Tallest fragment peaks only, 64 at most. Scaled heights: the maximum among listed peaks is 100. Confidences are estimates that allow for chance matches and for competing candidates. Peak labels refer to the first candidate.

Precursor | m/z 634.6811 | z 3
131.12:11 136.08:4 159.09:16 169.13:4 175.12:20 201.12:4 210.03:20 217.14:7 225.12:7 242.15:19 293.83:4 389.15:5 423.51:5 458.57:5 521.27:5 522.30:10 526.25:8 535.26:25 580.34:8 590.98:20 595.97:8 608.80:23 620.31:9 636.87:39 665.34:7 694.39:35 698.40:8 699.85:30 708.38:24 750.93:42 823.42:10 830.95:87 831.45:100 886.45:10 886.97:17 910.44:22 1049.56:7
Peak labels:
175.12  y1
225.12  b2-NH3
242.15  b2
389.15  int(C[+57.0215]ID)
580.34  y10^2+
694.39  y12^2+
698.40  y6-NH3
750.93  y13^2+
830.95  y14^2+
831.45  y14^2+ 13C
886.45  y15-NH3^2+
Assignment: IQC[+57.0215]IDISMILAEAIRR
Estimated confidence: 0.90
Modified residues: carbamidomethylation on C3; Formula: C81H144N24O24S2; Precursor mass error: -0.6 ppm; Bond coverage: 5 of 15; Protein match: ribose-phosphate diphosphokinase (prps-1, Q6AHR3); Location: 414-429; Precursor neutral mass: 1901.021 Da; Order taken from the database: I1-Q2, D5-I6, S7-R15

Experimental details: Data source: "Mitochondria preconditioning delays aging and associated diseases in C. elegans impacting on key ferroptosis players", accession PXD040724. Derived from Caenorhabditis elegans. Recorded for this sample: material: whole worms; extract: tryptic digest of worm lysate. Protein cleavage by trypsin. The instrument was Q Exactive.